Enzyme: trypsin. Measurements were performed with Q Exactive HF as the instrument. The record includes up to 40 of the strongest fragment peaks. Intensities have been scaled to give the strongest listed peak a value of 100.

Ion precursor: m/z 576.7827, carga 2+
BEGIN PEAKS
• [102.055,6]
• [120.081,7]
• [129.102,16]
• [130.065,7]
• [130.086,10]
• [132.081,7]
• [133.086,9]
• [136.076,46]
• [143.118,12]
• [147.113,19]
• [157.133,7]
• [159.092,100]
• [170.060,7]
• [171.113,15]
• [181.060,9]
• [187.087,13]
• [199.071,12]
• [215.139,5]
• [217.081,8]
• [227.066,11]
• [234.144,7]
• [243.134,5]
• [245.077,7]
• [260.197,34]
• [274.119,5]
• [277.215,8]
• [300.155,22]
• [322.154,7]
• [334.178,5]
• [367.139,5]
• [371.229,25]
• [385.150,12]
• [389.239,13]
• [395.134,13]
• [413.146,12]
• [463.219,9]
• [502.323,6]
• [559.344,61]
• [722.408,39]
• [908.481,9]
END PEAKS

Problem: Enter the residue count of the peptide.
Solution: Number of residues: 9.

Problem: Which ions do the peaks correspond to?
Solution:
- y1, 147.113
- y2, 260.197
- y3, 389.239
- y4, 502.323
- y5, 559.344
- y6, 722.408
- y7, 908.481
- b2, 245.077
- y1-H2O, 129.102
- y1-NH3, 130.086
- y3-H2O, 371.229
- b2-H2O, 227.066
- b3-H2O, 413.146
- a1, 102.055
- a2, 217.081
- GI-CO internal, 143.118
- GI internal, 171.113
- IE-CO internal, 215.139
- IE internal, 243.134
- GIE internal, 300.155
- YGI internal, 334.178
- YGIE internal, 463.219
- Y immonium, 136.076
- W immonium, 159.092

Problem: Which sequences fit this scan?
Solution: EDWYGIELK - very high

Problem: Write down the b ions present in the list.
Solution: b2.

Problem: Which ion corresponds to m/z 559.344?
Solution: m/z 559.344: y5, the last 5 residues (GIELK), charge 1+.